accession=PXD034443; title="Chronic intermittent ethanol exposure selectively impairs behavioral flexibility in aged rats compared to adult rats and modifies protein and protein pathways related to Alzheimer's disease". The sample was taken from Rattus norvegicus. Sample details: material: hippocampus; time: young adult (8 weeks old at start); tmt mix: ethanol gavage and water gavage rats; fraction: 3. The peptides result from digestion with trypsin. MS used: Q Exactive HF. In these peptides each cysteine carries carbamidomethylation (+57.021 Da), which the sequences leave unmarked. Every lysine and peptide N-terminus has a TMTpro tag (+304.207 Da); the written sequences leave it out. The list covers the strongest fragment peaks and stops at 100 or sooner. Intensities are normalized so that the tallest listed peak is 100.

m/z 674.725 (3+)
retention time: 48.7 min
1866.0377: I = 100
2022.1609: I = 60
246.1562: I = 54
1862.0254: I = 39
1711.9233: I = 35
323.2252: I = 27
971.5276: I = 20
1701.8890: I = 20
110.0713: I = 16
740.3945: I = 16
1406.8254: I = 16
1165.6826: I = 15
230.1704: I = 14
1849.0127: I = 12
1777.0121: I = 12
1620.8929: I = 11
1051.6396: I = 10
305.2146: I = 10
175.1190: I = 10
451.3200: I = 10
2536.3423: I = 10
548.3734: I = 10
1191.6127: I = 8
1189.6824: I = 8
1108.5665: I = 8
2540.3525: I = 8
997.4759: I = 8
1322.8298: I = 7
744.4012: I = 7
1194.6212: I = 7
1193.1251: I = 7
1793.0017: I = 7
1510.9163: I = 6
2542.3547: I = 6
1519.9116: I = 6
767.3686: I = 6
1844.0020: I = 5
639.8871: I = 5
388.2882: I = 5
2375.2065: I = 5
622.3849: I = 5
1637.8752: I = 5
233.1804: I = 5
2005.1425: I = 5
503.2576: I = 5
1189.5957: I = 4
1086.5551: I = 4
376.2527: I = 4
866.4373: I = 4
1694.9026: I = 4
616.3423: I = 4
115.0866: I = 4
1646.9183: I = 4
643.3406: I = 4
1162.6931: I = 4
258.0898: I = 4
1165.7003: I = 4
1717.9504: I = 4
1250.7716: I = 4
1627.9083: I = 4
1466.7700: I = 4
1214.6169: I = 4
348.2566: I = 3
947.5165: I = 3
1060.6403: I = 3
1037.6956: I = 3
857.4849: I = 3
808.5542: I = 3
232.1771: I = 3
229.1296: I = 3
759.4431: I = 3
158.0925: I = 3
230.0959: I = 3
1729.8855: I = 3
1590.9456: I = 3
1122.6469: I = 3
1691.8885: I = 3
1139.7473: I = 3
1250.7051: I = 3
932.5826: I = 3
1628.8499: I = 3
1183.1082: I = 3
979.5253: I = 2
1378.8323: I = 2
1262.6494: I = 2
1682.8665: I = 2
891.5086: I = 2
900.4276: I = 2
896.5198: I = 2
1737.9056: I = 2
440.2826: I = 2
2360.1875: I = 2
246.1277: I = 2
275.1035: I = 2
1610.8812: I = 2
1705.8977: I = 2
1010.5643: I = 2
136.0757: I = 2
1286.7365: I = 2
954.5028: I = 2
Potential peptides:
  AKQDNIQLAADAR | near certain
Backbone bonds with an ion: 11 of 12
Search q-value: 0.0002
Protein match: Coiled-coil domain containing 88C (Ccdc88c, A0A8I5ZTX2)
Residues: 294-306
Taxon: Rattus norvegicus
Fragment matches: y1 at 175.1190; y2 at 246.1562; y5 at 503.2576; y6 at 616.3423; y7 at 744.4012; y8 at 857.4849; y9 at 971.5276; y10 at 1086.5551; y11 at 1214.6169; y12 at 1646.9183; b1 at 376.2527; b2 at 808.5542; b4 at 1051.6396; b5 at 1165.6826; b6^2 at 639.8871; b7 at 1406.8254; b8 at 1519.9116; b9 at 1590.9456; b11 at 1777.0121; y1-17 at 158.0925; y2-17 at 229.1296; y9-17 at 954.5028; a1 at 348.2566; a7 at 1378.8323; p at 2022.1609; tag ion at 305.2146